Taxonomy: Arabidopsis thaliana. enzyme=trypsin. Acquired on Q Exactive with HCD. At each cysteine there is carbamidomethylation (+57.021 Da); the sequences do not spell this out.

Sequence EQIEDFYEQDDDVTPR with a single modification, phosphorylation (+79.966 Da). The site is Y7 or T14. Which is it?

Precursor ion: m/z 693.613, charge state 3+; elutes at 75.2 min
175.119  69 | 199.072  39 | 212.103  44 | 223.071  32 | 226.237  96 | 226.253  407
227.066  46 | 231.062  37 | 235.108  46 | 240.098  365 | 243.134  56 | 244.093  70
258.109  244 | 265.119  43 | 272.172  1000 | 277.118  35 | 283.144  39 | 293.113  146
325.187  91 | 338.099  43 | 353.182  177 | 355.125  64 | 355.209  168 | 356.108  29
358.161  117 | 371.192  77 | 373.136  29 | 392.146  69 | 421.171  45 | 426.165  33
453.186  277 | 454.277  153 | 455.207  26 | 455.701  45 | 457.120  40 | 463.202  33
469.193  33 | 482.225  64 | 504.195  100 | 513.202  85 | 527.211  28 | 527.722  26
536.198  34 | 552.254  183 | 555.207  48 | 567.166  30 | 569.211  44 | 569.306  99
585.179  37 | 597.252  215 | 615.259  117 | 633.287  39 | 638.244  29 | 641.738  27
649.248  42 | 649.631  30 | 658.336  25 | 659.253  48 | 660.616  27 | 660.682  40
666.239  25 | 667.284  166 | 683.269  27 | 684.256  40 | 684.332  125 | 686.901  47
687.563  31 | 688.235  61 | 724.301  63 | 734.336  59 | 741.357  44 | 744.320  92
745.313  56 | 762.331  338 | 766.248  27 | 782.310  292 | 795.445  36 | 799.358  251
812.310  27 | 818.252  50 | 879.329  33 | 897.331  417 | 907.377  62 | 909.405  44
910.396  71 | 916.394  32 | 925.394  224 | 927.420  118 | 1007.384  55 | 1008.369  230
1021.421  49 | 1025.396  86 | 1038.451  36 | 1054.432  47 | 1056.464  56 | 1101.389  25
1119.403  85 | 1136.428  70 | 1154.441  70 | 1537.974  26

The position is T14, as in EQIEDFYEQDDDVT(ph)PR. The site that agrees with y3 at 453.186, y6 at 782.310 and y7 at 897.331 is T14 and not Y7.

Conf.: 0.99
Annotated peaks: 175.12 y1, 231.06 internal DD, 240.10 b2-H2O, 243.13 internal IE, 244.09 internal QD, 258.11 b2, 265.12 internal YE-CO, 272.17 y2, 293.11 internal YE, 353.18 b3-H2O, 355.13 internal EQD-H2O, 355.21 y3-H3PO4, 358.16 internal IED, 371.19 b3, 373.14 internal EQD, 392.15 internal EDF, 421.17 internal YEQ, 426.17 internal DFY, 453.19 y3, 454.28 y4-H3PO4, 482.23 b4-H2O, 504.20 y8-H2O++, 513.20 y8++, 536.20 internal YEQD, 552.25 y4, 555.21 internal EDFY, 569.21 y9-NH3++, 569.31 y5-H3PO4, 597.25 b5-H2O, 615.26 b5, 659.25 y10++, 667.28 y5, 684.33 y6-H3PO4, 734.34 a6, 744.32 b6-H2O, 745.31 b6-NH3, 762.33 b6, 782.31 y6, 799.36 y7-H3PO4, 879.33 y7-H2O, 897.33 y7, 907.38 b7-H2O, 925.39 b7, 927.42 y8-H3PO4, 1007.38 y8-H2O, 1008.37 y8-NH3, 1025.40 y8, 1054.43 b8, 1056.46 y9-H3PO4, 1136.43 y9-H2O, 1154.44 y9